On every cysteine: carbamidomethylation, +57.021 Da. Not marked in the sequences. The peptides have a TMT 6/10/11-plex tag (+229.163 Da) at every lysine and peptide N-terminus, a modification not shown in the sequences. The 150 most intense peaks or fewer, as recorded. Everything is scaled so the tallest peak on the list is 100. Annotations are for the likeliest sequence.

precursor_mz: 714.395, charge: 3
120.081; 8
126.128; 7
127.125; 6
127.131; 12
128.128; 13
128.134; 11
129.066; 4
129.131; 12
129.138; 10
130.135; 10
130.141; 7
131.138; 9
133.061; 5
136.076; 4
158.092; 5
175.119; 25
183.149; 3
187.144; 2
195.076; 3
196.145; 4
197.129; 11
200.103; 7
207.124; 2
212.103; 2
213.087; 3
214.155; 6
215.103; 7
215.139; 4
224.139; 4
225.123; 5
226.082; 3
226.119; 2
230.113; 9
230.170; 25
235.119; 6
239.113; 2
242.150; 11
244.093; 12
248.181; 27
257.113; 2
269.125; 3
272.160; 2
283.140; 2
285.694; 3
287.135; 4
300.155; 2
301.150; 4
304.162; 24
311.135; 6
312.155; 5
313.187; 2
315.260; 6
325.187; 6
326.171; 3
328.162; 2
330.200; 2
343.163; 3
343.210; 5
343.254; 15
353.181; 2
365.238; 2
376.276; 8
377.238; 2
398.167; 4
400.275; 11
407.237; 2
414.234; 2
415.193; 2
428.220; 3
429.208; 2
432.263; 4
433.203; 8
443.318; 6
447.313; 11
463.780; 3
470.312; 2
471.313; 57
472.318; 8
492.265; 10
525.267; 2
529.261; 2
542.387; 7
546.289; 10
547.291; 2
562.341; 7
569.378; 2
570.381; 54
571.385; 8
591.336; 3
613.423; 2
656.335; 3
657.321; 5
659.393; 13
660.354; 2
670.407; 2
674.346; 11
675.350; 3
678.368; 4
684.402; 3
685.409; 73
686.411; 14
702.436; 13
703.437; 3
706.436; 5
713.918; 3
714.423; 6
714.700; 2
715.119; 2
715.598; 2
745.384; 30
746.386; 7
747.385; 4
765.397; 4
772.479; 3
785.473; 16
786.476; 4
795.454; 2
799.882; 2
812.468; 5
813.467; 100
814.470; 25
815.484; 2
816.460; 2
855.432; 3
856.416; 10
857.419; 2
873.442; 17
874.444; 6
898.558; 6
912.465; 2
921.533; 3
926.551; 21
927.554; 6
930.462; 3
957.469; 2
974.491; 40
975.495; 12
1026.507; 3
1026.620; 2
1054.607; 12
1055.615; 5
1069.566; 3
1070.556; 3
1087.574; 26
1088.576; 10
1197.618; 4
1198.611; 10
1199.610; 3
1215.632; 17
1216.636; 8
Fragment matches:
| m/z | ion |
|---|---|
| 175.12 | y1 +R |
| 304.16 | y2 +E |
| 433.20 | y3 +E |
| 546.29 | y4 +L |
| 674.35 | y5 +Q |
| 745.38 | y6 +A |
| 873.44 | y7 +Q |
| 974.49 | y8 +T |
| 1087.57 | y9 +L |
| 1215.63 | y10 +Q |
| 343.25 | b1 +I |
| 400.28 | b2 +G |
| 471.31 | b3 +A |
| 570.38 | b4 +V |
| 685.41 | b5 +D |
| 813.47 | b6 +Q |
| 926.55 | b7 +I |
| 1054.61 | b8 +Q |
| 158.09 | y1-NH3 |
| 287.14 | y2-NH3 |
| 415.19 | y3-H2O |
| 529.26 | y4-NH3 |
| 656.34 | y5-H2O |
| 657.32 | y5-NH3 |
| 855.43 | y7-H2O |
| 856.42 | y7-NH3 |
| 428.22 | y7-H2O^2 |
| 957.47 | y8-NH3 |
| 1069.57 | y9-H2O |
| 1070.56 | y9-NH3 |
| 1197.62 | y10-H2O |
| 1198.61 | y10-NH3 |
| 795.45 | b6-H2O |
| 315.26 | a1 |
| 443.32 | a3 |
| 542.39 | a4 |
| 785.47 | a6 |
| 898.56 | a7 |
| 1026.62 | a8 |
| 129.07 | internal GA |
| 187.14 | internal LT-CO |
| 197.13 | internal LT-H2O |
| 200.10 | internal QA |
| 212.10 | internal TQ-H2O |
| 214.16 | internal QI-CO |
| 215.10 | internal VD |
| 215.14 | internal LT |
| 230.11 | internal TQ |
| 242.15 | internal QI |
| 244.09 | internal DQ |
| 283.14 | internal TQA-H2O |
| 301.15 | internal TQA |
| 313.19 | internal AQL |
| 328.16 | internal QAQ |
| 343.16 | internal VDQ |
| 414.23 | internal LTQA |
| 429.21 | internal TQAQ |
| 230.17 | intact tag |
| 126.13 | reporter ion |
| 127.13 | reporter ion |
| 127.13 | reporter ion |
| 128.13 | reporter ion |
| 128.13 | reporter ion |
| 129.13 | reporter ion |
| 129.14 | reporter ion |
| 130.14 | reporter ion |
| 130.14 | reporter ion |
| 131.14 | reporter ion |
| 472.32 | b3 iso1 |
| 547.29 | y4 iso1 |
| 571.39 | b4 iso1 |
| 675.35 | y5 iso1 |
| 686.41 | b5 iso1 |
| 746.39 | y6 iso1 |
| 747.39 | y6 iso2 |
| 786.48 | a6 iso1 |
| 814.47 | b6 iso1 |
| 857.42 | y7-NH3 iso1 |
| 874.44 | y7 iso1 |
| 927.55 | b7 iso1 |
| 975.50 | y8 iso1 |
| 1055.62 | b8 iso1 |
| 1088.58 | y9 iso1 |
| 1199.61 | y10-NH3 iso1 |
| 1216.64 | y10 iso1 |
Peptide: IGAVDQIQLTQAQLEER
ID confidence: 0.99
PTMs: only the fixed ones
Formula: C89[13C]4H158N25[15N]O31
Backbone bonds with an ion: 16 of 16
Species: Homo sapiens
Specificity: one end was not made by the enzyme
Order not shown by the fragments: none

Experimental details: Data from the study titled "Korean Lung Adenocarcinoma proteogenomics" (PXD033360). The sample was prepared from Homo sapiens. Experimental condition: material: lung tissue; clinical group: never-smoker lung adenocarcinoma without EGFR or ALK alteration; extract: tryptic peptides, high-pH reversed-phase fraction, global proteome; fraction: 13. Digestion protease: trypsin. Mass spectrometer: Q Exactive. Fragmentation method: HCD.